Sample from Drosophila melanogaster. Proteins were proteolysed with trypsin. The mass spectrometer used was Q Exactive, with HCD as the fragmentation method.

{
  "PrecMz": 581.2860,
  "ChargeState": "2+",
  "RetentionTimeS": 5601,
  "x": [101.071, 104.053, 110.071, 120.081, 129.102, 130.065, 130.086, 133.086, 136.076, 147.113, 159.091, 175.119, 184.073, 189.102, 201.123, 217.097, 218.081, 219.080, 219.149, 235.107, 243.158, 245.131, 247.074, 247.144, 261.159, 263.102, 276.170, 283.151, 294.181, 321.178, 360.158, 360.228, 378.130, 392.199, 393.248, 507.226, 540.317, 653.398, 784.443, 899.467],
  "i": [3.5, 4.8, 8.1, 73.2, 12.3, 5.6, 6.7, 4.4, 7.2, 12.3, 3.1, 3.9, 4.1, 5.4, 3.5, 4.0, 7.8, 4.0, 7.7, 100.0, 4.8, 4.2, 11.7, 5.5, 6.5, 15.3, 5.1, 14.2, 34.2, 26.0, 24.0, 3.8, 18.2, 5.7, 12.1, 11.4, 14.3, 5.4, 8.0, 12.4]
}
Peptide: N(deam)FDMIFVFK - 0.98
Modified residues: deamidation on N1
Elemental formula: C57H80N10O14S
From protein: FACT complex subunit spt16 (dre4, Q8IRG6)
Species: Drosophila melanogaster
Neutral mass: 1160.557 Da
Residues the ladder does not order: N1-F2
Fragment annotation: 235.107 (a2); 120.081 (imm F); 294.181 (y2); 360.158 (int(DMI)); 378.130 (b3); 263.102 (b2); 540.317 (y4); 899.467 (y7); 129.102 (y1-18); 147.113 (y1); 393.248 (y3); 247.074 (int(DM)); 507.226 (int(FDMI)); 784.443 (y6); 219.149 (int(FV-28)); 130.086 (y1-17); 261.159 (int(IF)); 392.199 (int(MIF)); 247.144 (int(FV)); 653.398 (y5); 276.170 (y2-18); 104.053 (imm M); 245.131 (int(MI)); 219.080 (int(DM-28)); 360.228 (int(IFV))